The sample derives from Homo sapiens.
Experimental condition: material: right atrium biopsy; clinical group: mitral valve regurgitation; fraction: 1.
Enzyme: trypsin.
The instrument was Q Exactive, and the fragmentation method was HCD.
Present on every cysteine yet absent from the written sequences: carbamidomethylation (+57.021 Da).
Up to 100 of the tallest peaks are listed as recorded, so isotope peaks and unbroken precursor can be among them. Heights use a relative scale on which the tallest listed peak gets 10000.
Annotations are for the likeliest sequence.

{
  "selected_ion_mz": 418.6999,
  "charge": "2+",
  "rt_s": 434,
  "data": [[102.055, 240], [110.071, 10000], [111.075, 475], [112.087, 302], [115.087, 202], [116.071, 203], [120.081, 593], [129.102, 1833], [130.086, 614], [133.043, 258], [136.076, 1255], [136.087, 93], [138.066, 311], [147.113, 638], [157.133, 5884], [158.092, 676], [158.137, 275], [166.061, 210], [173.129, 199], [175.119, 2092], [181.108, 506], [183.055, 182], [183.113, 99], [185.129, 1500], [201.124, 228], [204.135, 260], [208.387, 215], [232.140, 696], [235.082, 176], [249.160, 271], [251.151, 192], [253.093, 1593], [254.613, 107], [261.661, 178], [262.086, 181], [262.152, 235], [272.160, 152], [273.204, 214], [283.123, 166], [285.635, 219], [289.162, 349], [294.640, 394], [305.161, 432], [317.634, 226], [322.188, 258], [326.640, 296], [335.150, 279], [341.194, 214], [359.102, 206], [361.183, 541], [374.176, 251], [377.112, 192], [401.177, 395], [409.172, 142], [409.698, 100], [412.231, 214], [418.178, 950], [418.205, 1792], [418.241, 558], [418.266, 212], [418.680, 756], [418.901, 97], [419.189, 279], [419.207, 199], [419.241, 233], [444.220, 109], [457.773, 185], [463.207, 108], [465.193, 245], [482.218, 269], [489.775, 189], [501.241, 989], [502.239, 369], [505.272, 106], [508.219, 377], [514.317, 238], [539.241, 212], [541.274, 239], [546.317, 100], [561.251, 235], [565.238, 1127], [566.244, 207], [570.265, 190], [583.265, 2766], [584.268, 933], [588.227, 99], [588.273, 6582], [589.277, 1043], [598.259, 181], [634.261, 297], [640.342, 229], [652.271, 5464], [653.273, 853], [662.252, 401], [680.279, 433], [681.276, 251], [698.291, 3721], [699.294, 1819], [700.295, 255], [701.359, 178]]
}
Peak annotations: 102.06 is E immonium | 112.09 is R-17 immonium | 157.13 is a2 | 158.09 is y1-17 | 158.14 is a2 isotope | 175.12 is y1 | 185.13 is b2 | 232.14 is y2 | 254.61 is y4^2+ | 272.16 is b3 | 283.12 is y5^2+ | 294.64 is y6-64^2+ | 317.63 is y6-18^2+ | 326.64 is y6^2+ | 361.18 is y3 | 374.18 is y7-18^2+ | 409.70 is precursor-18^2+ | 444.22 is y4-64 | 501.24 is y5-64 | 502.24 is y5-64 isotope | 508.22 is y4 | 565.24 is y5 | 566.24 is y5 isotope | 588.27 is y6-64 | 589.28 is y6-64 isotope | 634.26 is y6-18 | 652.27 is y6 | 653.27 is y6 isotope | 701.36 is y7-64
Top candidate: ALSGM(ox)EGR 99%
Mods: oxidation on M5; Elemental formula: C32H57N11O13S; Mass error: -0.7 ppm; Bonds covered: 6 of 7; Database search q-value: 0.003; Neutral mass: 835.385 Da; Cleavage: one end was not made by the enzyme